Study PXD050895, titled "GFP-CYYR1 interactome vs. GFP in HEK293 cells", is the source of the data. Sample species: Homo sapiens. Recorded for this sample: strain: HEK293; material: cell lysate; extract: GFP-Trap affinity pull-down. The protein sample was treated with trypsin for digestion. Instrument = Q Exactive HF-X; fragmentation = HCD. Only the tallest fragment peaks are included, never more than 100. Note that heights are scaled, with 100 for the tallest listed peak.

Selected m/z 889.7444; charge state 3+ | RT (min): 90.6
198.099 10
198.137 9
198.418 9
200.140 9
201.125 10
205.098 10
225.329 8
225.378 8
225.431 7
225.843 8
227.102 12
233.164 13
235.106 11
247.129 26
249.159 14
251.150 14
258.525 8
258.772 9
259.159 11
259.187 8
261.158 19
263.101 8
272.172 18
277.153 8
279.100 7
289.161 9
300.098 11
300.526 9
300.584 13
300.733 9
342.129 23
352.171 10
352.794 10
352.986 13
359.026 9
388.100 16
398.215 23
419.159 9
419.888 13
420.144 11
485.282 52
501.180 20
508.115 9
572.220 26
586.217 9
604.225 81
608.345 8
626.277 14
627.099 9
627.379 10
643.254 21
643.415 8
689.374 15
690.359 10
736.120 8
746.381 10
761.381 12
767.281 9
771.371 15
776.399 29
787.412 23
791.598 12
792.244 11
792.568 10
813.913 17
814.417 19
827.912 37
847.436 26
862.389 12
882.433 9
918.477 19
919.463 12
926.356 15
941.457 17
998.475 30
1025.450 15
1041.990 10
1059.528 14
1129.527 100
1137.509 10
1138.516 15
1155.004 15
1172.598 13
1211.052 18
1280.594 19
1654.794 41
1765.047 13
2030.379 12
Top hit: FGFEENKIDRTFGIPEDFDYID (90%)
Calculated monoisotopic mass: 2666.2177 Da; Precursor mass error: -2.4 ppm; Backbone bonds with an ion: 6 of 21; Source protein: Meiotic nuclear division protein 1 homolog (MND1, Q9BWT6); Order not fixed by the main ion series: F1-G2, F3-G13, P15-D17, F18-D19, I21-D22
Assignments: 205.10 (b2), 247.13 (y2), 342.13 (PED internal), 604.23 (PEDFD internal), 771.37 (b13^2), 827.91 (b14^2), 998.48 (b17^2), 1129.53 (b19^2), 1211.05 (b20^2)